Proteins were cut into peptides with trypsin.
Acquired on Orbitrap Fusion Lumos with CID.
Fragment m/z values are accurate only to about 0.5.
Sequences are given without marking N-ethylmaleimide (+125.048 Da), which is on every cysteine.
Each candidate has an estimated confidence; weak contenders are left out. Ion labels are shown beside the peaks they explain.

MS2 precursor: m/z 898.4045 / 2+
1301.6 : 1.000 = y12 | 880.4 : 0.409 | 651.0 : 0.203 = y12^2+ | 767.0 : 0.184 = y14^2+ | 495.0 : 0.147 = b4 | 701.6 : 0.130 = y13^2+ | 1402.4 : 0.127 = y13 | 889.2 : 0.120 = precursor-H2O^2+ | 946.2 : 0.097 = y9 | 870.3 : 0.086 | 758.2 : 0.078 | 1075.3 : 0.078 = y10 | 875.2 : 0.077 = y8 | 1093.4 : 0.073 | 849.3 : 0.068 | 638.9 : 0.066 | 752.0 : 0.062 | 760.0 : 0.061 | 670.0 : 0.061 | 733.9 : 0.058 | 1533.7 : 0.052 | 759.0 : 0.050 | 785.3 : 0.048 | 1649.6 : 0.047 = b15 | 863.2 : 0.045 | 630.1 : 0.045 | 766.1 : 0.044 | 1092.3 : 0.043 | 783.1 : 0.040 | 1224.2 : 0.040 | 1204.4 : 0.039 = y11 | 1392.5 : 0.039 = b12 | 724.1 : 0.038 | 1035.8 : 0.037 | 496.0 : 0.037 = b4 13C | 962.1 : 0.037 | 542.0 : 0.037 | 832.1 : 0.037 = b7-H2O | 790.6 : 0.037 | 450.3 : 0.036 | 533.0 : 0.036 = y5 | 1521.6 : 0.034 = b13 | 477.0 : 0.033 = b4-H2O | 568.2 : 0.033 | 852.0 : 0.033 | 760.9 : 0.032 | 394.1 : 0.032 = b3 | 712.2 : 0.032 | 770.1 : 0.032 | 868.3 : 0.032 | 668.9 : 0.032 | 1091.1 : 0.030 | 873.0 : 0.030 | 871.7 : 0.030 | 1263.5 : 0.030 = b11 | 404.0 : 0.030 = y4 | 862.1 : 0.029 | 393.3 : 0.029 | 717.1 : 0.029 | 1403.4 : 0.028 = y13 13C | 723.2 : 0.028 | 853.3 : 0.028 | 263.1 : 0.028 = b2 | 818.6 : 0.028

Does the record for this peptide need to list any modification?
Negative.

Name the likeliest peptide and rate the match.
- VYMTPEEADNLEEGAK - high, 99%

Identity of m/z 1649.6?
mz=1649.6; ion=b15; description=the first 15 residues (VYMTPEEADNLEEGA), charge 1+

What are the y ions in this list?
y4, y5, y8, y9, y10, y11, y12, y13 and y14.

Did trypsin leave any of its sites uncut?
None were missed.

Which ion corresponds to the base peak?
The peak at m/z 1301.6 comes from y12, that is, the last 12 residues (PEEADNLEEGAK), charge 1+.